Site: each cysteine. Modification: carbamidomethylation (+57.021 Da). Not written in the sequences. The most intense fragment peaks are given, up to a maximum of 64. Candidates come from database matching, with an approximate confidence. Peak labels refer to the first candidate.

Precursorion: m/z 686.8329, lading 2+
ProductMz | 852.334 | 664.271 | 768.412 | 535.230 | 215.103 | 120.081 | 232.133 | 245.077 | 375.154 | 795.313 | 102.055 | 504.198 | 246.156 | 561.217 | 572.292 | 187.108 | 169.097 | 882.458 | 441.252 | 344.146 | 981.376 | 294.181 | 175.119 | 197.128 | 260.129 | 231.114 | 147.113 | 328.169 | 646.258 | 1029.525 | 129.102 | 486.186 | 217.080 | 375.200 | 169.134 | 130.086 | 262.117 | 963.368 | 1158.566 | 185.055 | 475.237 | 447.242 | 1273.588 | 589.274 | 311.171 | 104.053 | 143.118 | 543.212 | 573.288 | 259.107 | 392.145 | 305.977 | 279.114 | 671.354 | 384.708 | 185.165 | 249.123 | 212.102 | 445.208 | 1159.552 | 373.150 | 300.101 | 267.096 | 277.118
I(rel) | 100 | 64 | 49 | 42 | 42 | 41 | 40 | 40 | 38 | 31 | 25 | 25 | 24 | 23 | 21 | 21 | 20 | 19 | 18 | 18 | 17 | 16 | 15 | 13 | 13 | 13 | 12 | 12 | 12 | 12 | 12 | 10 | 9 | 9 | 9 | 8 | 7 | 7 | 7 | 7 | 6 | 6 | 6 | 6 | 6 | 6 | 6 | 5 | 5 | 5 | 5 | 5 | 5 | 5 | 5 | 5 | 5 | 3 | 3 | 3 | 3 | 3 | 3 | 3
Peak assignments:
- y1, 147.11
- y2, 294.18
- y3, 441.25
- y4, 572.29
- y5, 671.35
- y6, 768.41
- y6(2+), 384.71
- y7, 882.46
- y8, 1029.53
- y9, 1158.57
- y10, 1273.59
- b2, 215.10
- b3, 344.15
- y1-H2O, 129.10
- y1-NH3, 130.09
- a2, 187.11
- int NPV, 311.17
- int PVM, 328.17
- int DEF, 392.15
- int PVMF, 475.24
- E immonium, 102.06
- M immonium, 104.05
- F immonium, 120.08
Sequences that fit:
#1 VDEFNPVMFFK (confident)
Precursor mass error: -1.5 ppm; Share of listed intensity explained: 36%; Bonds covered: 10 of 10; Protein match: Peptidase, M24 family (CD630_22610, Q185D0); Residues: 290-300; Species: Clostridioides difficile

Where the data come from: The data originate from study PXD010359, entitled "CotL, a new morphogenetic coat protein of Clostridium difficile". Material from Clostridioides difficile 630 was analysed. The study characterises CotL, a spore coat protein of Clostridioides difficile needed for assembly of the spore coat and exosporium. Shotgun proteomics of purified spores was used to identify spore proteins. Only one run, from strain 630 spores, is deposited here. Sample conditions: strain: 630; material: spores; extract: total spore proteins, urea 8 M. Protease used: trypsin. Spectra from Q Exactive HF, fragmentation method HCD.